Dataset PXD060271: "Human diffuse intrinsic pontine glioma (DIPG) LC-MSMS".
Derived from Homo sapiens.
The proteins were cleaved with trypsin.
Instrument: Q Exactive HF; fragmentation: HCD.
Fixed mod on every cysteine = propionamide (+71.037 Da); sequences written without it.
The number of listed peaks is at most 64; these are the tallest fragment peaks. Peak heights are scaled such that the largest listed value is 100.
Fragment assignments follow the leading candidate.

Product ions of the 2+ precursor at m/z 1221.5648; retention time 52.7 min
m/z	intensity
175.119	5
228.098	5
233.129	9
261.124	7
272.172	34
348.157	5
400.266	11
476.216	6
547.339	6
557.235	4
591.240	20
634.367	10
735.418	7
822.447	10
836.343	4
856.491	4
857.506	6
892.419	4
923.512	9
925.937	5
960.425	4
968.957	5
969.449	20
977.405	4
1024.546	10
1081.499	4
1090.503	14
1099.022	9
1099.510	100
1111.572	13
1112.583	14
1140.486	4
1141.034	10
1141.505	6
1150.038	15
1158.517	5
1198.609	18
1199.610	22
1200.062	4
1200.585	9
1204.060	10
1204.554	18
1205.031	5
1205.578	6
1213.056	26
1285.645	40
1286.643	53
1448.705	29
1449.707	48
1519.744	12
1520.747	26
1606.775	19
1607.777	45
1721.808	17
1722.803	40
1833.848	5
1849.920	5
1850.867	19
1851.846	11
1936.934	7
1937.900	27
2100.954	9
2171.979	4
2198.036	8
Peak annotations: 175.119 (y(1)) | 272.172 (y(2)) | 400.266 (y(3)) | 547.339 (y(4)) | 634.367 (y(5)) | 735.418 (y(6)) | 822.447 (y(7)) | 1024.546 (y(9)) | 1111.572 (y(10)) | 1198.609 (y(11)) | 1285.645 (y(12)) | 1448.705 (y(13)) | 1519.744 (y(14)) | 1606.775 (y(15)) | 1721.808 (y(16)) | 968.957 (y(18)(2+)) | 1099.022 (y(20)(2+)) | 836.343 (b(8)) | 960.425 (y(18)-17(2+)) | 1090.503 (y(20)-17(2+)) | 1141.034 (y(21)-17(2+)) | 228.098 (b(3)-18) | 1213.056 (prec-17(2+)) | 348.157 (int PYS) | 476.216 (int PYSQ) | 591.240 (int PYSQD) | 1112.583 (y(10) 13C) | 1199.610 (y(11) 13C) | 1286.643 (y(12) 13C) | 1449.707 (y(13) 13C)
Leading candidate: GSTPYSQDSAYSSSTTSTSFKPR, probability 99%
PTMs: none
Chemical formula: C103H156N28O41
Calculated monoisotopic mass: 2441.0983 Da
Intensity explained: 51%
Protein: Histone-lysine N-methyltransferase SETD1A (SETD1A, O15047)
Position in protein: 277-299
Organism: Homo sapiens
Precursor neutral mass: 2441.115 Da